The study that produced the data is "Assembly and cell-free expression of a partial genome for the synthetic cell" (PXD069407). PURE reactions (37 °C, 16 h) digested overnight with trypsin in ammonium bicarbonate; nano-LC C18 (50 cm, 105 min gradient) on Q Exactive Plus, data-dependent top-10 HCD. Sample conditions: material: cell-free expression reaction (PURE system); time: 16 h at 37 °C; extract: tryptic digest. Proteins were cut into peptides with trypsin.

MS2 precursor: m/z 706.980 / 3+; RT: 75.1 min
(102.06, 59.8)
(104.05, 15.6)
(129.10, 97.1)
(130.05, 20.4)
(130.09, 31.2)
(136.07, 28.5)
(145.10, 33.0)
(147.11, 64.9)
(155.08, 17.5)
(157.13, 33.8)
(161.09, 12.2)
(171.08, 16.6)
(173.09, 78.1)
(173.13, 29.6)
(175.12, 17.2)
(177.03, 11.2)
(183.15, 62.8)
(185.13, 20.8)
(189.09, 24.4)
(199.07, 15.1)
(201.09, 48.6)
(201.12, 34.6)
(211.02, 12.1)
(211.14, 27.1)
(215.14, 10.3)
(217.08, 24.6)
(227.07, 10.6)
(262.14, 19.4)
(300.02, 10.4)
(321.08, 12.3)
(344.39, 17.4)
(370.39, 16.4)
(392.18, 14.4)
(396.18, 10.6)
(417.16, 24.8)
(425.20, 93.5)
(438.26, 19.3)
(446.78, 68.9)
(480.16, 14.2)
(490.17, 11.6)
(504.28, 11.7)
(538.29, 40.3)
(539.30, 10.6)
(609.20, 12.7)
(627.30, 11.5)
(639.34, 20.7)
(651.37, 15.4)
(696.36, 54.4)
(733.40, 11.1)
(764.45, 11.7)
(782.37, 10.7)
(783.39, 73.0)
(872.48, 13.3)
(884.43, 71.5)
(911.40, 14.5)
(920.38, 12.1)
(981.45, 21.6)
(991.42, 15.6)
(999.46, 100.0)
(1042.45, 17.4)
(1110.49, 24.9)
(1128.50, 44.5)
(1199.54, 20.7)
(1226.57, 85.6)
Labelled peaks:
102.06	immonium E
129.10	y1-H2O+
130.09	y1-NH3+
136.07	immonium Y
145.10	internal TA-CO
147.11	y1+
155.08	internal TA-H2O
161.09	internal TS-CO
171.08	internal TS-H2O
173.09	internal TA
173.13	a2+
183.15	internal PI-CO
189.09	internal TS
199.07	internal DT-H2O
201.09	internal AE
201.12	b2+
211.14	internal PI
215.14	internal IT
217.08	internal DT
262.14	y2+
392.18	internal LYD
417.16	internal TAED
425.20	y3+
538.29	y4+
609.20	b3+
627.30	internal PITAED
639.34	y5+
696.36	y6+
783.39	y7+
884.43	y8+
920.38	b6+
981.45	y9-H2O+
991.42	b7+
999.46	y9+
1110.49	y10-H2O+
1128.50	y10+
1199.54	y11+
Candidates:
* LSC[Glutathione]PITAEDTSGTLYDK 90%
Modifications: glutathionylation on C3
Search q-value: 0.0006
From protein: Methionyl-tRNA formyltransferase (fmt, Q8X8F1)
Residues: 155-171
Order not shown by the fragments: L1-S2, P4-T6